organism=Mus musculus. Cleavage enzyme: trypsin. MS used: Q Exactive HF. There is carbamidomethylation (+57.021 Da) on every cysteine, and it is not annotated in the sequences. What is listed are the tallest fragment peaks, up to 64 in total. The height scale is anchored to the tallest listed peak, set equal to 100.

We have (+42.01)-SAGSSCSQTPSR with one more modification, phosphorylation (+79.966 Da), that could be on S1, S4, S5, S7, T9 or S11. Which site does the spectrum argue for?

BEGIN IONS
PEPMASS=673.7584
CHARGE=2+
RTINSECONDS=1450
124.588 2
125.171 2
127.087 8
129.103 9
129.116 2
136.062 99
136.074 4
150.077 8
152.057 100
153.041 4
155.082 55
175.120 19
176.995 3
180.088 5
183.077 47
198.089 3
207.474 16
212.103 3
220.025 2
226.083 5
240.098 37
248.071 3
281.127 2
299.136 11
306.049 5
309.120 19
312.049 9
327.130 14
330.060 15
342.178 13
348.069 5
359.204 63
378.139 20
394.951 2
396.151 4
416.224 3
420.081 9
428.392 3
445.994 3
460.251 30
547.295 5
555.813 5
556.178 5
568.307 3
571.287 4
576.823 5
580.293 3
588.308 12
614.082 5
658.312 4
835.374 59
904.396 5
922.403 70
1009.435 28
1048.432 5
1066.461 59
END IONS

S1 carries the modification: (+42.01)-S(+79.97)AGSSCSQTPSR. Localization to S1 is in line with y9 at 1009.435 and y10 at 1066.461; localization to S4 is not. It is S1, and not S5, that fits y8 at 922.403, y9 at 1009.435 and y10 at 1066.461. y7 at 835.374, y8 at 922.403 and y10 at 1066.461 can be matched with the modification on S1, but not with it on S7.

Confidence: high
Marked peaks: 175.120: y1 | 183.077: b2-98 | 240.098: b3-98 | 248.071: internal SC | 327.130: b4-98 | 342.178: y3-17 | 359.204: y3 | 460.251: y4 | 571.287: y5-17 | 588.308: y5 | 658.312: y6-17 | 835.374: y7 | 904.396: y8-18 | 922.403: y8 | 1009.435: y9 | 1066.461: y10